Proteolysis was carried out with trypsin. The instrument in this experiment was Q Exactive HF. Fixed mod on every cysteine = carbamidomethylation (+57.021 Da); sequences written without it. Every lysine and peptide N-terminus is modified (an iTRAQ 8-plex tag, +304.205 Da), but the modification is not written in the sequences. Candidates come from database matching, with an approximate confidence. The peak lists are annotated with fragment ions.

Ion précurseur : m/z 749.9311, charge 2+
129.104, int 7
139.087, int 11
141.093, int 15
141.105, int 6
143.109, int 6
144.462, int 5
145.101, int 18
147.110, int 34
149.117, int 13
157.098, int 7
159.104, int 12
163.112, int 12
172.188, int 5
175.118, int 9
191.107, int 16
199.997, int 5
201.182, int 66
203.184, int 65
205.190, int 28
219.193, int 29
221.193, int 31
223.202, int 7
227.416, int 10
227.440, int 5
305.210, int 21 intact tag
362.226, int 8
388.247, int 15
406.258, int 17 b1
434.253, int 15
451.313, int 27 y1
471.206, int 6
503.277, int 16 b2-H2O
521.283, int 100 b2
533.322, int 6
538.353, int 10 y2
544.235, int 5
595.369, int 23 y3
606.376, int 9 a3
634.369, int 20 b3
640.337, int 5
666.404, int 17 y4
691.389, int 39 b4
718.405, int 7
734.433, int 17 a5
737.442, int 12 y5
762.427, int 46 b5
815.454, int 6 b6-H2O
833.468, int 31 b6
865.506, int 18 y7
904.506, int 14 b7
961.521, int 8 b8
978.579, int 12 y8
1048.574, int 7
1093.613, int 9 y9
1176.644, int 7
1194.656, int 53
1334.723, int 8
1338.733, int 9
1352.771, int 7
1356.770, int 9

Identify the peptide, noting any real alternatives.
* TDLGAAAGSK	0.99

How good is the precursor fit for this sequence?
The deviation from the calculated m/z of 749.9379 is -9.1 ppm.